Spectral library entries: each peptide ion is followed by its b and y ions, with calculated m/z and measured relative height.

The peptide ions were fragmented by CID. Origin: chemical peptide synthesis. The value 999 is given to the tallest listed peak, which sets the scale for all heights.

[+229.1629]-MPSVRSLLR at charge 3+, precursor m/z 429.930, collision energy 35
175.119 240 y1
201.147 10 y3^2
288.203 60 y2
322.714 20 y5^2
361.211 220 b1
372.248 50 y6^2
401.287 310 y3
415.764 50 y7^2
444.252 90 b6^2
458.263 20 b2
464.290 230 y8^2
488.319 390 y4
500.794 420 b7^2
545.295 270 b3
557.336 999 b8^2
644.420 80 y5
1000.581 20 b7

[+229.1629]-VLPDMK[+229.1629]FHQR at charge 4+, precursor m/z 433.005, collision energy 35
175.119 20 y1
220.622 30 y3^2
294.156 60 y4^2
303.178 70 y2
315.526 30 y5^3
329.239 60 b1
359.206 999 y6^3
440.236 90 y3
442.323 130 b2
467.594 20 y9^3
472.785 90 y5^2
476.281 20 b8^3
518.967 30 b9^3
538.305 90 y6^2
539.375 20 b3
571.854 240 b6^2
587.305 100 y4
595.819 100 y7^2
644.345 70 y8^2
645.388 100 b7^2
654.402 310 b4

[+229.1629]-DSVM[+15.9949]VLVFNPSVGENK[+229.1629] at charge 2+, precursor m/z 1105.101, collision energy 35
345.197 10 b1
376.276 20 y1
432.229 20 b2
490.319 30 y2
531.298 30 b3
676.383 70 y4
678.333 30 b4
775.451 20 y5
777.401 40 b5
862.483 20 y6
890.485 70 b6
933.006 10 y15^2
959.536 210 y7
989.554 90 b7
1073.579 999 y8
1136.622 40 b8
1220.647 150 y9
1250.665 70 b9
1319.716 80 y10
1432.800 50 y11
1531.868 20 y12
1533.818 20 b12

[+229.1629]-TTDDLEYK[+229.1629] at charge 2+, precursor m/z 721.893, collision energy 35
331.218 90 b1
376.276 150 y1
432.266 40 b2
539.339 539 y2
547.292 759 b3
662.319 999 b4
668.382 160 y3
775.404 110 b5
781.466 879 y4
896.493 659 y5
904.446 370 b6
1011.520 100 y6
1067.509 110 b7
1112.567 170 y7

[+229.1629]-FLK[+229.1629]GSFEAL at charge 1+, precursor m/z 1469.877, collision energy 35
490.323 30 b2
847.581 370 b3
904.602 150 b4
980.561 180 y7
991.634 170 b5
1093.646 210 y8
1138.703 250 b6
1267.745 999 b7
1338.782 659 b8

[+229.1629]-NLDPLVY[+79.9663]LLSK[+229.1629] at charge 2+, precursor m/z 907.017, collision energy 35
344.213 70 b1
376.276 50 y1
457.297 70 b2
463.308 60 y2
572.324 999 b3
572.833 200 y7^2
576.392 40 y3
689.476 30 y4
782.461 40 b5
881.529 60 b6
932.506 70 y5
1031.574 50 y6
1124.559 20 b7
1144.658 50 y7
1237.643 20 b8
1241.711 969 y8
1350.727 30 b9
1356.738 50 y9
1469.822 20 y10

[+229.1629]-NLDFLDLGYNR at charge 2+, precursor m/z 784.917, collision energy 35
344.213 80 b1
457.297 60 b2
509.247 30 y4
572.324 490 b3
622.331 999 y5
719.393 90 b4
737.358 70 y6
832.477 80 b5
850.442 40 y7
947.504 889 b6
997.510 390 y8
1060.588 70 b7
1112.537 70 y9
1117.609 50 b8
1225.621 50 y10
1280.672 20 b9
1394.715 30 b10

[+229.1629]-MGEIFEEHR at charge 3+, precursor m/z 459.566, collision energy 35
156.593 40 y2^2
175.119 70 y1
221.114 20 y3^2
285.635 40 y4^2
312.178 220 y2
359.169 599 y5^2
361.211 30 b1
415.711 150 y6^2
418.232 30 b2
441.220 450 y3
480.233 20 y7^2
547.275 769 b3
570.263 719 y4
601.789 130 b8^2
660.359 999 b4
717.331 410 y5
807.427 140 b5
830.416 10 y6
936.470 30 b6
1065.512 40 b7